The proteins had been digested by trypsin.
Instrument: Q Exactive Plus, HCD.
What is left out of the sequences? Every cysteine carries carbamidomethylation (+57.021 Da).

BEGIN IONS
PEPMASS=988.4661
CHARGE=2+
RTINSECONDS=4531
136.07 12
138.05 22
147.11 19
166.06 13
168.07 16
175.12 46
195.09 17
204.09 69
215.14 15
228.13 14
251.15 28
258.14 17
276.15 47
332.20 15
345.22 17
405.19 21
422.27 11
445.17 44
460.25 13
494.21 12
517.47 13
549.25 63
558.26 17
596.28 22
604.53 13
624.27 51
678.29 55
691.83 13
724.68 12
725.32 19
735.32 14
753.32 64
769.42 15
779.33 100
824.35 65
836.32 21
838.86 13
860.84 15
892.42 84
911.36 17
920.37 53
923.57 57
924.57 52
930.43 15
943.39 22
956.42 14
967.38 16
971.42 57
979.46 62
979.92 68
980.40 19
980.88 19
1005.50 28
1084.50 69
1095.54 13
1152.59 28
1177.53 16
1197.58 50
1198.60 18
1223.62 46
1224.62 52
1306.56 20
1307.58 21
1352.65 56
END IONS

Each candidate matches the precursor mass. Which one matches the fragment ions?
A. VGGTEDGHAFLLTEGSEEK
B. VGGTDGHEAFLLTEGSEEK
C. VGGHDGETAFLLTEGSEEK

Answer: B
Compare the matched b and y ions: 15 for A, 17 for B and 15 for C.

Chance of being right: 99%
What each peak is: y1 147.11 | internal-GH 195.09 | internal-LT 215.14 | y2-H2O 258.14 | y2 276.15 | internal-AFL 332.20 | y3 405.19 | y5 549.25 | b7 624.27 | y6 678.29 | a8 725.32 | b8 753.32 | y7 779.33 | b9 824.35 | y8 892.42 | y18-NH3++ 930.43 | b10 971.42 | p-H2O++ 979.46 | y9 1005.50 | b11 1084.50 | y10 1152.59 | b12 1197.58 | y11 1223.62 | y11 M+1 1224.62 | y12 1352.65